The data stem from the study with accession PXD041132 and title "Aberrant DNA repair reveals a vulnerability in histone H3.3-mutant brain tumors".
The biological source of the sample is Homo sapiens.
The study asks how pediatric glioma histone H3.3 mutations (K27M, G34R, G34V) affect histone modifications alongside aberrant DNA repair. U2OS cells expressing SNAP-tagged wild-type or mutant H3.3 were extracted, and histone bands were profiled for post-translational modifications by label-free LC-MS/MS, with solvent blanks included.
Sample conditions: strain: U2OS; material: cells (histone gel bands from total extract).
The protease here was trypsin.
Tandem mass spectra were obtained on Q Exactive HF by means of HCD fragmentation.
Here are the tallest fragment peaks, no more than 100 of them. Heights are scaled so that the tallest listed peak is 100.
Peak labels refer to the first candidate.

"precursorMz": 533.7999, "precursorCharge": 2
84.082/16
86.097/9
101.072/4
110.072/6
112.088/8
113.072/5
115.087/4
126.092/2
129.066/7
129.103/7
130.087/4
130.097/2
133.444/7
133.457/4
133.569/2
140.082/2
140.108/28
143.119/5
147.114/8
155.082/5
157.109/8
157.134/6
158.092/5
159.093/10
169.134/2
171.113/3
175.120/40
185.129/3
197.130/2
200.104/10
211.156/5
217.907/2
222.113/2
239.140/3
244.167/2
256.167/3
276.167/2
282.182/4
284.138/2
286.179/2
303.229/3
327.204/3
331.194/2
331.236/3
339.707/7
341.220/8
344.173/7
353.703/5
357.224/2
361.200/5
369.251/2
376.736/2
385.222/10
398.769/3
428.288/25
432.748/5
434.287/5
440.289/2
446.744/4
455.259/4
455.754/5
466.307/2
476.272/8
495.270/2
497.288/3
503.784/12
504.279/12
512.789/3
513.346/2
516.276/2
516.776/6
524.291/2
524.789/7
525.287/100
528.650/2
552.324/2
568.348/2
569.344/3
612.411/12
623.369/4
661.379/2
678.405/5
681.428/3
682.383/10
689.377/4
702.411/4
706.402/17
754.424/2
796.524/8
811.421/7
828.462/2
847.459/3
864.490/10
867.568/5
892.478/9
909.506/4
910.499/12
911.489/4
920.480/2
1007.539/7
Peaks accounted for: 110.072 = H immonium, 112.088 = R-NH3 immonium, 157.109 = y1-H2O, 158.092 = y1-NH3, 159.093 = W immonium, 175.120 = y1, 276.167 = b4-H2O^2+, 344.173 = y2-NH3, 353.703 = b5^2+, 357.224 = a3, 361.200 = y2, 385.222 = b3, 446.744 = b6^2+, 455.754 = y6^2+, 524.789 = parent-H2O^2+, 525.287 = parent-NH3^2+, 552.324 = b4-NH3, 569.344 = b4, 678.405 = a5, 682.383 = y4, 689.377 = b5-NH3, 706.402 = b5, 811.421 = y5, 864.490 = a6, 892.478 = b6, 910.499 = y6
Proposed peptide: RVEK(prop)HWR
Certainty: fairly confident
Elemental formula: C48H75N17O11; Calculated mass: 1065.5832 Da; Matched intensity: 45%; Backbone bonds with an ion: 6 of 6; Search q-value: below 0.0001